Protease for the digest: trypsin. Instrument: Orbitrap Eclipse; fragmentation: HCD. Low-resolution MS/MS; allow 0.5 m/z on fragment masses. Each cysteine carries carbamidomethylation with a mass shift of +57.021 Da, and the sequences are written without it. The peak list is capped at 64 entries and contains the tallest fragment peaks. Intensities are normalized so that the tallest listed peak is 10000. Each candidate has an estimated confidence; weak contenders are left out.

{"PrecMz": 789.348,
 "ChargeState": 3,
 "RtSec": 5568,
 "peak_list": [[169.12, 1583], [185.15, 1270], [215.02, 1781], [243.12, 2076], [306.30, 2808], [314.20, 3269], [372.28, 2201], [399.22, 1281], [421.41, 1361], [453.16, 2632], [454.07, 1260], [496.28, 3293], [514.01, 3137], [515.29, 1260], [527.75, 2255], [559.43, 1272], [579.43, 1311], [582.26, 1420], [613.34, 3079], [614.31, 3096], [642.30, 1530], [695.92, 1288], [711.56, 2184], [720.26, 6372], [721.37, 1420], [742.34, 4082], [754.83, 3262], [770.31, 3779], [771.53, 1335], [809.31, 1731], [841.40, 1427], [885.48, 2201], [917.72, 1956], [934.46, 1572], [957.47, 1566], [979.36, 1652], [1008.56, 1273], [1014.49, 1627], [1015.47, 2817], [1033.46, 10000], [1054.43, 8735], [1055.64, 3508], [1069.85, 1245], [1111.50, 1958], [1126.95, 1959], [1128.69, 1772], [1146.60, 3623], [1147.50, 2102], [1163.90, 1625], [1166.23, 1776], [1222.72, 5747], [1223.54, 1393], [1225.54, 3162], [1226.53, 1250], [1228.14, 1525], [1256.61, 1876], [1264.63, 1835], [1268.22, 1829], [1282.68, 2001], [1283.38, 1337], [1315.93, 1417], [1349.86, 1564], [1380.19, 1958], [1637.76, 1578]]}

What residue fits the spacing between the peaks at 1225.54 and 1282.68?
The separation is 57.14, consistent with glycine (G) at residue mass 57.02.

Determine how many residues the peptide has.
Residue count: 21.

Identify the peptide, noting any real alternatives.
ELAAEVEVQDGPNEDGEMFMR
Estimated probability: 0.98

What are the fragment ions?
742.34 b7 | 770.31 y6 | 496.28 b5-H2O | 314.20 b3 | 1225.54 y10 | 613.34 b6 or y10++ | 306.30 y2 | 453.16 y3 | 885.48 y7 | 243.12 b2 | 1282.68 y11 | 1111.50 y9-NH3 | 1014.49 y8 | 957.47 b18++ | 841.40 b8 | 421.41 b8++ | 1226.53 y10 iso1

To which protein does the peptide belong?
Cytochrome c1, heme protein, mitochondrial (CYC1, P08574), residues 147 to 167.